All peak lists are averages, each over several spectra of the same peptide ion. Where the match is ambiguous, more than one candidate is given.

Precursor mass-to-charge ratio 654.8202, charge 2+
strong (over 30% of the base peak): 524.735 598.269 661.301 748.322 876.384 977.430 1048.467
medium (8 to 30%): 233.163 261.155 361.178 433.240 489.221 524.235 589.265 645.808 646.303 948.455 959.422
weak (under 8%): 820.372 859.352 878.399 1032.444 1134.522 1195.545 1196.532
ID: LFATQSHYADR (almost certain, 99%)
Mods: none | Share of listed intensity explained: 97% | Residues whose order the peaks leave open: A9-D10
Marked peaks: {"a2": 233.163, "b2": 261.155, "y3": 361.178, "b4": 433.240, "y8++": 489.221, "y4": 524.235, "y9++": 524.735, "y10-H2O++": 589.265, "y10++": 598.269, "parent-H2O++": 645.808, "parent-NH3++": 646.303, "y5": 661.301, "y6": 748.322, "y7-NH3": 859.352, "y7": 876.384, "b8": 948.455, "y8-H2O": 959.422, "y8": 977.430, "y9": 1048.467, "b10": 1134.522, "y10": 1195.545, "y10 iso1": 1196.532}

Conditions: Sample species: Zea mays. Precursor fragmentation: CID.